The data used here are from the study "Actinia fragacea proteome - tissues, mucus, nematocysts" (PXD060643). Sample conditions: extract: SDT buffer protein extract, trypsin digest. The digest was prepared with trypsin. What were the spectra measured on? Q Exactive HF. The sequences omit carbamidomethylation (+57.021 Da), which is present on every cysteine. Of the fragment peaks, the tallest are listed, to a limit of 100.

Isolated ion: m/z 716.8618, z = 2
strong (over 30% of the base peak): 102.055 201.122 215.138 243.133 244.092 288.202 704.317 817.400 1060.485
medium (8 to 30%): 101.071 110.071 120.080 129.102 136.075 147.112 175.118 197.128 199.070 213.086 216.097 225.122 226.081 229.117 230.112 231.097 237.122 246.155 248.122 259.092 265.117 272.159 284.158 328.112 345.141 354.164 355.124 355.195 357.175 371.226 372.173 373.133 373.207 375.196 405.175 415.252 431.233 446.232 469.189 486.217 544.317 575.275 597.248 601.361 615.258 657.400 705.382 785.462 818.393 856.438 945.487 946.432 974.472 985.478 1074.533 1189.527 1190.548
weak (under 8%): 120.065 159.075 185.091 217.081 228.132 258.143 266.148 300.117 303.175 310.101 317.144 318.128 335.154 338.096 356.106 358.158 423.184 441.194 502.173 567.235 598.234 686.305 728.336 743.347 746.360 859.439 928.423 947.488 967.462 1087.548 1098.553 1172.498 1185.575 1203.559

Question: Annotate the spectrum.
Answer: 101.071 (Q immonium); 102.055 (y1-H2O); 120.065 (y1); 215.138 (a2); 225.122 (b2-H2O); 230.112 (y2-H2O); 231.097 (y2-NH3); 243.133 (b2); 248.122 (y2); 317.144 (y3-H2O); 318.128 (y3-NH3); 335.154 (y3); 354.164 (internal-EEL-H2O); 355.124 (internal-ENE-H2O); 357.175 (b3); 371.226 (internal-ELK); 372.173 (internal-EEL); 373.133 (internal-ENE); 469.189 (b4-NH3); 486.217 (b4); 502.173 (internal-ENEE); 597.248 (b5-H2O); 598.234 (b5-NH3); 615.258 (b5); 728.336 (b6); 856.438 (b7); 967.462 (b8-H2O); 985.478 (b8); 1098.553 (b9)

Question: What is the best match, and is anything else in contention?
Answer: IENEELKELSQT (confidence 0.99)

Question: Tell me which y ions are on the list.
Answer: y1, y2 and y3.